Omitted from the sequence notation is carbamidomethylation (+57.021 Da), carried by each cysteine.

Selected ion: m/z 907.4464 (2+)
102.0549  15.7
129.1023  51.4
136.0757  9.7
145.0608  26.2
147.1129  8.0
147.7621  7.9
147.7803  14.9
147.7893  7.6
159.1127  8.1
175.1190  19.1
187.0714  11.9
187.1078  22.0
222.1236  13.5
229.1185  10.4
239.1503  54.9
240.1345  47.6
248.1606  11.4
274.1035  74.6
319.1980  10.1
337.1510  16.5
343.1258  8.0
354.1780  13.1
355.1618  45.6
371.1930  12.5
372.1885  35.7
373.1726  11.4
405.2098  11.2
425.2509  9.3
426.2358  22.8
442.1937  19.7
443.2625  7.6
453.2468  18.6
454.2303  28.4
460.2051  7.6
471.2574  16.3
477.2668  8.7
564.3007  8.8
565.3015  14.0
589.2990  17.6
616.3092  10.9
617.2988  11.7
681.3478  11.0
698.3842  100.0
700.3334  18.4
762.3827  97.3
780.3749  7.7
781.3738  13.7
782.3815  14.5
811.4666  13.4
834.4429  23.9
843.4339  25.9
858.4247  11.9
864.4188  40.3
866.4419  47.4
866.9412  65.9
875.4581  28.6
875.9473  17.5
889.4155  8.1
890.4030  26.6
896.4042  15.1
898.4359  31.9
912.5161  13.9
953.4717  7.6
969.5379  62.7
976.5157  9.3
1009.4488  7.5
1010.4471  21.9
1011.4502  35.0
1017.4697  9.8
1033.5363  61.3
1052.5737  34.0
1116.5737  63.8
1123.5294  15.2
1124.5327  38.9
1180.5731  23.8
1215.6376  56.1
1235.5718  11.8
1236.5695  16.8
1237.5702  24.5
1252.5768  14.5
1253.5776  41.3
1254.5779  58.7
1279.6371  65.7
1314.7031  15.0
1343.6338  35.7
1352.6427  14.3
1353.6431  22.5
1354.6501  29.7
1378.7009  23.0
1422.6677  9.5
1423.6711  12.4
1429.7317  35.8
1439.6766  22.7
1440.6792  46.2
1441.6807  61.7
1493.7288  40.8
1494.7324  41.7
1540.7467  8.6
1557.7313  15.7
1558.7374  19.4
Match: QKDVYM(ox)GTIPLM(ox)TER
How sure: high, 99%
Chemical formula: C77H128N20O26S2; Monoisotopic mass: 1812.8750 Da; Intensity explained: 44%
Annotation:
ion	m/z
E immonium	102.0549
Y immonium	136.0757
y1	175.1190
b2-H2O	239.1503
b2-NH3	240.1345
b3-H2O	354.1780
b3-NH3	355.1618
b3	372.1885
y3	405.2098
a4	443.2625
b4-H2O	453.2468
b4-NH3	454.2303
b4	471.2574
b5-H2O	616.3092
b5-NH3	617.2988
y6-CH4SO	698.3842
y6	762.3827
y7-CH4SO	811.4666
prec-CH4SO++	875.4581
prec-CH4SO++ isotope	875.9473
prec-H2O++	898.4359
y8-CH4SO	912.5161
y9-CH4SO	969.5379
y8	976.5157
y9	1033.5363
y10-CH4SO	1116.5737
y10	1180.5731
y11-CH4SO	1279.6371
y11	1343.6338
y12-CH4SO	1378.7009
y13-CH4SO	1493.7288
y13-CH4SO isotope	1494.7324
y13	1557.7313
y13 isotope	1558.7374

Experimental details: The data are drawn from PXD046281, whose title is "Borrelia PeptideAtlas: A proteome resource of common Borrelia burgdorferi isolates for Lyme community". Sample organism: Borreliella burgdorferi. Sample details: run type: fraction series; strain: B31-5A4; extract: total proteome, high pH reversed-phase fractionation; fraction: fraction 6.